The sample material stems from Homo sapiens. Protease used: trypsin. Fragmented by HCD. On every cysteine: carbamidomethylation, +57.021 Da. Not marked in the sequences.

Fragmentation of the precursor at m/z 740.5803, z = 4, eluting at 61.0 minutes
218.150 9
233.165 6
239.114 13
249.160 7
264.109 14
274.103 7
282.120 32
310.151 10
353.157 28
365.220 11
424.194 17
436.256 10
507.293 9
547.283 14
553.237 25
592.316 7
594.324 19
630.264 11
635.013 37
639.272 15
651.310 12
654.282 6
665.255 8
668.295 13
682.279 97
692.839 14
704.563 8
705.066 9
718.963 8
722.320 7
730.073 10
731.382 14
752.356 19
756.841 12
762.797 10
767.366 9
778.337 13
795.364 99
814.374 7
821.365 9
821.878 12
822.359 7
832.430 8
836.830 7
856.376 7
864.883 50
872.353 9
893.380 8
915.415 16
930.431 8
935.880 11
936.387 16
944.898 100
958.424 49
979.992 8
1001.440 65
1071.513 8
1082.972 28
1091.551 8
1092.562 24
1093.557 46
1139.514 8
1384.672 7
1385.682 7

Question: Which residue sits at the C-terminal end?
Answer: Lysine, symbol K.

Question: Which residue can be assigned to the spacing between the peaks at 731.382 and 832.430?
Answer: The step is 101.048; threonine (T) has residue mass 101.048 and matches it.

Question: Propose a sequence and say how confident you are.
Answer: [+43.0058]-THAAEELYLCSECGRCFTHSAAFAK
Chance of being right: 0.99

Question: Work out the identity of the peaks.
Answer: 218.150 (y2), 239.114 (int TH), 264.109 (b2-H2O), 282.120 (b2), 353.157 (b3), 365.220 (y3), 424.194 (b4), 436.256 (y4), 507.293 (y5), 553.237 (b5), 594.324 (y6), 630.264 (y16^3), 654.282 (a6), 682.279 (b6), 704.563 (y24^4), 722.320 (y18^3), 731.382 (y7), 756.841 (y13^2), 767.366 (a7), 795.364 (b7), 821.365 (y14^2), 832.430 (y8), 856.376 (y15-NH3^2), 864.883 (y15^2), 930.431 (a8), 936.387 (y16-NH3^2), 944.898 (y16^2), 958.424 (b8), 1001.440 (y17^2), 1071.513 (b9), 1082.972 (y18^2)